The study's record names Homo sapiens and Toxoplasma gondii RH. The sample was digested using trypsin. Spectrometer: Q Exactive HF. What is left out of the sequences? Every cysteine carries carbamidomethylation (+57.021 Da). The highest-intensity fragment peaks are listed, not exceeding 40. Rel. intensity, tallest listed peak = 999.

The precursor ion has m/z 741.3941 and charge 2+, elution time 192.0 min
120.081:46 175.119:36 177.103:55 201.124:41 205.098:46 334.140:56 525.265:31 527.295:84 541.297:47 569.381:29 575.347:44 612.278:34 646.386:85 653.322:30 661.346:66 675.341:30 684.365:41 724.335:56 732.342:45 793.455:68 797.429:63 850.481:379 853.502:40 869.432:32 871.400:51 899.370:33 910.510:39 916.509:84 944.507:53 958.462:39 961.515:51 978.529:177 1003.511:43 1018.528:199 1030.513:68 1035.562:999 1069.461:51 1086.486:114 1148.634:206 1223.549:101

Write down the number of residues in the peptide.
Number of residues: 14.

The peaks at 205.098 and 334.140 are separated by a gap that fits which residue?
The distance between the peaks is 129.042, which fits the residue mass of glutamate (E), 129.043.

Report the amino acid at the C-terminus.
R = arginine.

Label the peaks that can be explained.
175.12 y1, 575.35 y5, 646.39 y6, 793.46 y7, 850.48 y8, 978.53 y9, 1035.56 y10, 1148.63 y11, 205.10 b2, 334.14 b3, 961.52 y9-NH3, 1018.53 y10-NH3, 177.10 a2, 201.12 internal VT, 120.08 imm(F)

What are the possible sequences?
GFEIGQGFASVTLR
Reliability: 0.99

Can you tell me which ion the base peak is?
Ion y10 is the peak at m/z 1035.562: the last 10 residues (GQGFASVTLR), charge 1+.